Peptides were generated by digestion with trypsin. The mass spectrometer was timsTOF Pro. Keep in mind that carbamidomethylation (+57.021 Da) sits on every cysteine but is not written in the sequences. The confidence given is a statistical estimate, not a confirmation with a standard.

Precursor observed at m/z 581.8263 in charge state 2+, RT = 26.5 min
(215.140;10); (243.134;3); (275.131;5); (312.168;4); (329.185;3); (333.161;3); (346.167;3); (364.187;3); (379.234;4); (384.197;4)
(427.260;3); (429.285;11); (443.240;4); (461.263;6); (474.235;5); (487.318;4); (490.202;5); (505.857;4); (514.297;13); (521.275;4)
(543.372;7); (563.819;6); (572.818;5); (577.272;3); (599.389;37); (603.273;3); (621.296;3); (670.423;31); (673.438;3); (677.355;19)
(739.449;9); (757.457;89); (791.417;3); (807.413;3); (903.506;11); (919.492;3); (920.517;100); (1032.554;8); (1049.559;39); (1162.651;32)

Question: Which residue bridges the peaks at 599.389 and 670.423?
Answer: Difference 71.034, in line with alanine (A) (residue mass 71.037).

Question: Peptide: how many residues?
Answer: It has 11 residues.

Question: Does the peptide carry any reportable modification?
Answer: No, there is none to report.

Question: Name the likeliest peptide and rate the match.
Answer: LEYSAGLGKPK (confident, 99%)

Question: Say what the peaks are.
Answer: [(215.14, "a2"), (243.13, "b2"), (329.19, "internal-SAGL"), (379.23, "y8++"), (429.29, "y4"), (572.82, "precursor-H2O++"), (599.39, "y6"), (603.27, "b6-H2O"), (621.30, "b6"), (670.42, "y7"), (739.45, "y8-H2O"), (757.46, "y8"), (903.51, "y9-NH3"), (919.49, "b9"), (920.52, "y9"), (1032.55, "y10-NH3"), (1049.56, "y10"), (1162.65, "precursor")]

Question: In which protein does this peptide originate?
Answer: Biopolymer transporter ExbD (Fjoh_0491, A5FMP2), residues 124 to 134.